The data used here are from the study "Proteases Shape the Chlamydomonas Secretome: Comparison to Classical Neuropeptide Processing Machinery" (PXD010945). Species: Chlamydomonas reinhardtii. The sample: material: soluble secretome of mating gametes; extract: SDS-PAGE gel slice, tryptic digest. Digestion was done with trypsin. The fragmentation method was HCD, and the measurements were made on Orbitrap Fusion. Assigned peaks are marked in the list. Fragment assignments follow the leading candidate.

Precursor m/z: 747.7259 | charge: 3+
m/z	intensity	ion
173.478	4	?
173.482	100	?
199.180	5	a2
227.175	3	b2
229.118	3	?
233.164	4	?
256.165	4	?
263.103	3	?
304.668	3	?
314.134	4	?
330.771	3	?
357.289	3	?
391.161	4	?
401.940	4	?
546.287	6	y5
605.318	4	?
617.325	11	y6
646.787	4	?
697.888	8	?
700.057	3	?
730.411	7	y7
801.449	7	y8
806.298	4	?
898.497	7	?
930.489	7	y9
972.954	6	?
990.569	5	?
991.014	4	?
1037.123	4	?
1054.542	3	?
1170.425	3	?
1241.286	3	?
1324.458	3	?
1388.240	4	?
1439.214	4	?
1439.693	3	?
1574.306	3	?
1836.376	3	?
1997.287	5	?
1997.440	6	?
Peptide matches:
#1 LLEAETEVANLQEALAAEQAK	0.90
Modifications: none | Elemental formula: C96H161N25O36 | Calculated mass: 2240.1536 Da | Explained intensity: 17% | Cleavages seen: 6 of 20 | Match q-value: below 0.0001 | Stretches of unproven order: E3-Q12, A17-K21